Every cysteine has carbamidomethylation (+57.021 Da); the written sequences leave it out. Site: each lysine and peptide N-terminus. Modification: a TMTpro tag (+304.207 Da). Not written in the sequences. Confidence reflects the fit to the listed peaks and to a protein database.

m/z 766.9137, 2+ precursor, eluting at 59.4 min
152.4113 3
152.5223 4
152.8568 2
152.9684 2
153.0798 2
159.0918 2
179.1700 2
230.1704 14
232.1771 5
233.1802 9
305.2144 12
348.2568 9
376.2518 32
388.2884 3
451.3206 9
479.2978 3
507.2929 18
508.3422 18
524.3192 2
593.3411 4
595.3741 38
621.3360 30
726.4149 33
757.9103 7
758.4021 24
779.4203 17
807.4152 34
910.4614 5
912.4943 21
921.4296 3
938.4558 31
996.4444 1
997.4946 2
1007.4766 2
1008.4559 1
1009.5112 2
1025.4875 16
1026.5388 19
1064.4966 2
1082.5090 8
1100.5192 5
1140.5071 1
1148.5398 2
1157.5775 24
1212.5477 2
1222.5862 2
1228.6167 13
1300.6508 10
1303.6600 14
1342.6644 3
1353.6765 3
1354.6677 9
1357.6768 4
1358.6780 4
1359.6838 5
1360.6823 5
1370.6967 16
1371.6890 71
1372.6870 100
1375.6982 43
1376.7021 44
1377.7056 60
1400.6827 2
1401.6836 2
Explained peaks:
451.32  y1 +K
508.34  y2 +G
595.37  y3 +S
726.41  y4 +M
912.49  y5 +W
1026.54  y6 +N
1157.58  y7 +M
376.25  b1 +A
507.29  b2 +M
621.34  b3 +N
807.42  b4 +W
938.46  b5 +M
1025.49  b6 +S
1082.51  b7 +G
1009.51  y6-NH3
921.43  b5-NH3
1007.48  b6-H2O
1008.46  b6-NH3
1064.50  b7-H2O
348.26  a1
479.30  a2
593.34  a3
779.42  a4
910.46  a5
997.49  a6
757.91  prec-H2O²⁺
758.40  prec-NH3²⁺
159.09  imm W
305.21  whole tag
Best candidate: AMNWMSGK (confidence 99%)
Mods: only the fixed ones
Elemental formula: C55[13C]14H111N13[15N]4O17S2
Monoisotopic mass: 1531.8136 Da
Precursor mass error: -0.5 ppm
Intensity explained: 48%
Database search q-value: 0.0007
Protein match: ATP-dependent 6-phosphofructokinase, muscle type (Pfkm, P47857)
Residues: 683-690
Taxon: Mus musculus
Measured neutral mass: 1531.813 Da
Residues whose order the peaks leave open: none

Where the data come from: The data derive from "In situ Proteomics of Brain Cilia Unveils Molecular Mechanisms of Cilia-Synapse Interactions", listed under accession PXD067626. Origin (species): Mus musculus. Sample details: extract: streptavidin-enriched biotinylated proteins; fraction: fraction 11. The peptides come from proteins digested with trypsin. Note that fragmentation was by HCD.